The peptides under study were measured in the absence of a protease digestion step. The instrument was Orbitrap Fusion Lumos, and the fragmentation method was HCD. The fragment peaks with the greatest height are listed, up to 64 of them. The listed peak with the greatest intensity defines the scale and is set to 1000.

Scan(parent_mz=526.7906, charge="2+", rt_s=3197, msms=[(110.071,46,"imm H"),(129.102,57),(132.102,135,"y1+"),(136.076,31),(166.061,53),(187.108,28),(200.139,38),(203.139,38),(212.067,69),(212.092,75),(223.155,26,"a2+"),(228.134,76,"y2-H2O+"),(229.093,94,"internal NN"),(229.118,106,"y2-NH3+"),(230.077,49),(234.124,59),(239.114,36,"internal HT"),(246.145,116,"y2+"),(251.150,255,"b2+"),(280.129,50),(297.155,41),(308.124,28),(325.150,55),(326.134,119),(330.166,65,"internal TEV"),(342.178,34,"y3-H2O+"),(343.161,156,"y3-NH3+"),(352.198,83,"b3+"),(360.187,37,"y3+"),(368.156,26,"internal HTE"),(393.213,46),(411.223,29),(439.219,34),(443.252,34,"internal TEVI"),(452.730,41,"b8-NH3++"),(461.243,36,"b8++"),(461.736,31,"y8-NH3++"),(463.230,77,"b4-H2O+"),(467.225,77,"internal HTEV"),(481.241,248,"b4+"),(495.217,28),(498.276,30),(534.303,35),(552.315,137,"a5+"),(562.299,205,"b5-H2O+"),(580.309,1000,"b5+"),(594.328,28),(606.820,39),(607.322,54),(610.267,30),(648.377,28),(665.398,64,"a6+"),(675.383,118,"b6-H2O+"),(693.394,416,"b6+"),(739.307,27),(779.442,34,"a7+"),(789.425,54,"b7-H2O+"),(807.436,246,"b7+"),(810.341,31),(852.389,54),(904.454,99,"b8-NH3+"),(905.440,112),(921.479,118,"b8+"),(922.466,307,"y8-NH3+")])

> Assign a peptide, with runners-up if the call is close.
IHTEVINNL (0.99)

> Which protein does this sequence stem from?
Alkylglycerol monooxygenase (AGMO, Q6ZNB7), residues 200 to 208.

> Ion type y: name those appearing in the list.
y1, y2 and y3.

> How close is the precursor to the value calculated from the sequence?
With a calculated m/z of 526.7904, the error comes to +0.4 ppm.

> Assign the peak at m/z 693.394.
It is b6+ at m/z 693.394: the first 6 residues (IHTEVI), charge 1+.